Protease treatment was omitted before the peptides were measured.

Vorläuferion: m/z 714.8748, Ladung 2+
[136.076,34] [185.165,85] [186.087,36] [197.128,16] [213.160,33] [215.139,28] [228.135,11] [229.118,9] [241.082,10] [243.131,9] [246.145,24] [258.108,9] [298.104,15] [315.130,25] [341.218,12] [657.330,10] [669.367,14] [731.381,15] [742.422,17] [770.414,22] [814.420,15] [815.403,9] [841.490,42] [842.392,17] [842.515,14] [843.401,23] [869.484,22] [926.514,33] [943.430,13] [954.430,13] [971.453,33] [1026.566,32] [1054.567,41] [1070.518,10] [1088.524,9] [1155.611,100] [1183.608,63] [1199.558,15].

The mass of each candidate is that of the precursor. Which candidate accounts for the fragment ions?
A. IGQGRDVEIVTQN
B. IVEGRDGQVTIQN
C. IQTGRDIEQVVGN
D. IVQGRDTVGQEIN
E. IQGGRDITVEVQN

D (IVQGRDTVGQEIN).

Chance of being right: 99%
Fragment annotation: {"185.165": "a2", "186.087": "int(QG)", "213.160": "b2", "228.135": "y2-H2O", "229.118": "y2-NH3", "246.145": "y2", "258.108": "int(QE)", "315.130": "int(GQE)", "341.218": "b3", "669.367": "b6", "742.422": "a7", "770.414": "b7", "841.490": "a8", "869.484": "b8", "926.514": "b9", "1026.566": "a10", "1054.567": "b10", "1070.518": "y10-H2O", "1088.524": "y10", "1155.611": "a11", "1183.608": "b11", "1199.558": "y11-NH3"}